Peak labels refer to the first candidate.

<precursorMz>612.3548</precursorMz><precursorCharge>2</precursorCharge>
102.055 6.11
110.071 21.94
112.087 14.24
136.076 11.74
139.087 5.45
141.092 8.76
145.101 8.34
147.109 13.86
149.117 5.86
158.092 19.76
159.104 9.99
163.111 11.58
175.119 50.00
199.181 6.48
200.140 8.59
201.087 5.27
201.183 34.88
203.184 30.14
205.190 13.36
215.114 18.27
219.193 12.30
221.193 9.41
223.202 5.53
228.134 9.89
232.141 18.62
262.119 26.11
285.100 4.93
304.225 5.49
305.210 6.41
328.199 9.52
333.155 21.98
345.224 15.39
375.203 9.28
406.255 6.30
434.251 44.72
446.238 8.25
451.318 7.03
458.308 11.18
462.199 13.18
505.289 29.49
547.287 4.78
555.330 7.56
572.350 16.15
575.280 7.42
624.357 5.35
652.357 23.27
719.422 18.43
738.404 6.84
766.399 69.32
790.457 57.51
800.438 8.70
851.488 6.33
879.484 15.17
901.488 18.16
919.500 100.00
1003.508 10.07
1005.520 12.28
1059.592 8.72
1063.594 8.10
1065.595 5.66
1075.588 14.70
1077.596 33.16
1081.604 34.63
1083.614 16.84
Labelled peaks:
ion	m/z
y1	175.119
y2	232.141
y3	345.224
y4	458.308
y5	572.350
y6	719.422
y7	790.457
b1	434.251
b2	505.289
b3	652.357
b4	766.399
b5	879.484
y1-NH3	158.092
y2-NH3	215.114
y3-NH3	328.199
y5-NH3	555.330
a1	406.255
a3	624.357
a4	738.404
a5	851.488
int NI-CO	200.140
int NI	228.134
int FN	262.119
int AFN	333.155
int FNI	375.203
int AFNI	446.238
imm E	102.055
imm R-NH3	112.087
cleaved tag	305.210
Proposed peptides:
1) (itraq8)-EAFNIIGR (high)
Monoisotopic mass: 1222.6977 Da; Bonds covered: 7 of 7; Order taken from the database: none

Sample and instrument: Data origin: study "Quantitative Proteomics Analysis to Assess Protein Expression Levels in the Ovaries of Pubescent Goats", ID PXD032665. Source organism: Capra hircus. The sample: strain: Anhui white goat; material: ovary; itraq mix: prepubertal and pubertal ovaries. Proteins were cut into peptides with trypsin. Tandem mass spectra were obtained on Q Exactive HF.